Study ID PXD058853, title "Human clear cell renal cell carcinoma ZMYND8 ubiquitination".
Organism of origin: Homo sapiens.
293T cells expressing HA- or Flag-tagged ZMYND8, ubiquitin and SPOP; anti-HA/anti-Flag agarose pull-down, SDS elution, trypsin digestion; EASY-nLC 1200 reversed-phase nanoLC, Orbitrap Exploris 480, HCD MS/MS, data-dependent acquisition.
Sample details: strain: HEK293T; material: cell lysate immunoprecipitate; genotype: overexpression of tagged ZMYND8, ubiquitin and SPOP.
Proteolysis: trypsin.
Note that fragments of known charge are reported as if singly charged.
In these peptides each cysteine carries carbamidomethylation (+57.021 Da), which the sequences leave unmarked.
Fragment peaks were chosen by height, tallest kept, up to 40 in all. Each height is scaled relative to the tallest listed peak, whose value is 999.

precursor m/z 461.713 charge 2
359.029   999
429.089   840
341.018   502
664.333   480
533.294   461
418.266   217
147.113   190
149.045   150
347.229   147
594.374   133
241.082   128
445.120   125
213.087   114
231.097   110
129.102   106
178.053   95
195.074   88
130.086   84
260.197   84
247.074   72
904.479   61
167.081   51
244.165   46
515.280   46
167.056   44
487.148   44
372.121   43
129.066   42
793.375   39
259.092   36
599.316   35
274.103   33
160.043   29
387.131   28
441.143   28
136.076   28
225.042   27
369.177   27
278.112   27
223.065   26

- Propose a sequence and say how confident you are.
  EEMDASIK
Confidence: very strong, 99%

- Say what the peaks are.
  - y1, 147.11
- y2, 260.20
- y3, 347.23
- y4, 418.27
- y5, 533.29
- y6, 664.33
- y7, 793.38
- b2, 259.09
- y1-H2O, 129.10
- y1-NH3, 130.09
- y5-H2O, 515.28
- b2-H2O, 241.08
- b3-H2O, 372.12
- b4-H2O, 487.15
- a2, 231.10
- DAS internal, 274.10

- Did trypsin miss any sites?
  Zero missed sites.

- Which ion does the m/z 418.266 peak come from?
  That's y4 at m/z 418.266, in other words the last 4 residues (ASIK), charge 1+.